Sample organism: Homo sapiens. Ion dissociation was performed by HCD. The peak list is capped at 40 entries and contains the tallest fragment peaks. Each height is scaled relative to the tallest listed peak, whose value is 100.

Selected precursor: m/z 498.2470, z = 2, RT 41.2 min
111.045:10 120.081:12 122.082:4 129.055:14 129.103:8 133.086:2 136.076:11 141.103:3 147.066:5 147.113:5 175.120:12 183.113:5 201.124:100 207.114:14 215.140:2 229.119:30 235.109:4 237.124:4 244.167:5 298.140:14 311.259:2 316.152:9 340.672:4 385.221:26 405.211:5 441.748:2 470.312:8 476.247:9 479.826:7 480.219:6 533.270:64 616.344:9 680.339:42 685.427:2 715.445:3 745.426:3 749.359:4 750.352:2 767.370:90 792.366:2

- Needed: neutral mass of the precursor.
  A neutral mass of 994.479 Da follows from (m/z − 1.00728) × 2.

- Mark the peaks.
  {"175.120": "y1", "405.211": "y3", "476.247": "y4", "533.270": "y5", "680.339": "y6", "340.672": "y6(2+)", "767.370": "y7", "229.119": "b2", "316.152": "b3", "749.359": "y7-18", "298.140": "b3-18", "201.124": "a2", "207.114": "int(SF-28)", "235.109": "int(SF)", "120.081": "imm(F)"}

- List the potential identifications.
  N(deam)LSFGATER
Conf.: almost certain
Close rivals: nothing close

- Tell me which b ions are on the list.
  b2 and b3.